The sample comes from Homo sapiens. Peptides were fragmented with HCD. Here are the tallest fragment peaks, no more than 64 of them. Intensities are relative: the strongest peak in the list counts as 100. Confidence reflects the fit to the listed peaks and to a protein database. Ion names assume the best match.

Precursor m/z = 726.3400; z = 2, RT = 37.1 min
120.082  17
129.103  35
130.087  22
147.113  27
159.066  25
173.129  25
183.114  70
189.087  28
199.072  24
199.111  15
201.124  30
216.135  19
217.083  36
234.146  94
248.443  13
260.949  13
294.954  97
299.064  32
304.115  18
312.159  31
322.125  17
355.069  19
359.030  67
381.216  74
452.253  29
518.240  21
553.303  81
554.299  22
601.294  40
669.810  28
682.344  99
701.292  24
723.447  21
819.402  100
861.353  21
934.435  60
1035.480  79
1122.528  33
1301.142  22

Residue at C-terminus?
Residue: lysine (K).

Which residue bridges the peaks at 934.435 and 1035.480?
The residue matching the gap of 101.045 is threonine (T), residue mass 101.048.

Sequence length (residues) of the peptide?
13 residues.

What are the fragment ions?
147.11: y1
234.15: y2
381.22: y3
452.25: y4
553.30: y5
682.34: y6
819.40: y7
934.44: y8
1035.48: y9
201.12: b2
129.10: y1-H2O
130.09: y1-NH3
216.14: y2-H2O
183.11: b2-H2O
312.16: b3-H2O
173.13: a2
189.09: internal-ST
199.07: internal-SE-H2O
217.08: internal-SE
304.12: internal-SES
120.08: immonium F

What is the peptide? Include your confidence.
ISESTN[Deamidated]HETAFSK
Probability correct: 99%
Other possibilities: none